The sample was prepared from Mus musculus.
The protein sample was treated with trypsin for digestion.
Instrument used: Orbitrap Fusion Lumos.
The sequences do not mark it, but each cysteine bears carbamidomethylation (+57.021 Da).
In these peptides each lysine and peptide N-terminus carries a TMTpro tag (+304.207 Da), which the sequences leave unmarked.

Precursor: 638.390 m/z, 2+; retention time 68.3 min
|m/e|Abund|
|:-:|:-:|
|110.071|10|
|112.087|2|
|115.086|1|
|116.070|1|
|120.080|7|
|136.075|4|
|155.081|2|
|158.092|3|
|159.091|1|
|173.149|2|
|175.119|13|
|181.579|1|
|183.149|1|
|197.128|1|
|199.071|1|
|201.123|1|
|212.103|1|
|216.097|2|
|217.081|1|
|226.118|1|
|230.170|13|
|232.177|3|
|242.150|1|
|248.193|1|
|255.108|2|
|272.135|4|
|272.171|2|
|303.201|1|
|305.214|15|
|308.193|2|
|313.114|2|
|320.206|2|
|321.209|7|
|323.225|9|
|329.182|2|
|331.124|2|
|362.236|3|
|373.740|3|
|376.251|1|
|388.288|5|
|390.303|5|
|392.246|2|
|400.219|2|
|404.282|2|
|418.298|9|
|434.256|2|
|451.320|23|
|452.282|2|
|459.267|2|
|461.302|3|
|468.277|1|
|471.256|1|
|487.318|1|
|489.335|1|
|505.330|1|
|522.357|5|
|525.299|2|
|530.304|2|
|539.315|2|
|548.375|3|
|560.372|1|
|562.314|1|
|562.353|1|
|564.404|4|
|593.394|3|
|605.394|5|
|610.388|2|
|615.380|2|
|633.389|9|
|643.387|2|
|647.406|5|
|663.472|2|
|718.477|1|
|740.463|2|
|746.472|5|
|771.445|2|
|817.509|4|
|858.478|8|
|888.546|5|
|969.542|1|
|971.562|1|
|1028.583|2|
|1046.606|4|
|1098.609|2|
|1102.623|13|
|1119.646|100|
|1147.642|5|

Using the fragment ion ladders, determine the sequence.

Precursor m/z 638.390, charge 2+, neutral mass 1274.765 Da.

In the y series, reading runs from the C-terminus and begins at water plus a proton (19.018):
y1 175.119: +156.101 = R
y(n) 459.267: +284.148 = a gap (could be Q + R, in either order)
y(n) 530.304: +71.037 = A
y(n) 643.387: +113.083 = L/I
y(n) 771.445: +128.058 = Q
y(n) 858.478: +87.033 = S
From the last y ion to the whole peptide (MH+): 417.29 = L/I with the terminal +304.21

b-ion ladder, read starting at the N-terminus, from a single proton (1.007):
b1 418.298: +417.291 = L/I with the terminal +304.21
b2 505.330: +87.032 = S
b3 633.389: +128.059 = Q
b4 746.472: +113.083 = L/I
b5 817.509: +71.037 = A
b6 888.546: +71.037 = A
MH+ - H2O - last b ion: 369.22 = a gap of unknown composition

The complement of y 175.119 lies 213.11 from b 888.546: a gap (could be G + R, or N + V, in either order)

Partial sequence: LSQLAA[gap 213.11]R. L is written for L/I.

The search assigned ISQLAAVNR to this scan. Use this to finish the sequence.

213.11 Da is VN, whose residues add up to 213.111.
The peptide's calculated mass is 1274.763 Da.

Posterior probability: 0.99
Fragment assignments: 112.087 (R-NH3 immonium), 158.092 (y1-NH3), 175.119 (y1), 242.150 (int. AAV), 272.135 (y2-NH3), 305.214 (cleaved tag), 329.182 (int. SQL), 390.303 (a1), 400.219 (int. SQLA), 418.298 (b1), 459.267 (y4), 487.318 (b2-H2O), 505.330 (b2), 530.304 (y5), 605.394 (a3), 615.380 (b3-H2O), 633.389 (b3), 643.387 (y6), 718.477 (a4), 746.472 (b4), 771.445 (y7), 817.509 (b5), 858.478 (y8), 888.546 (b6)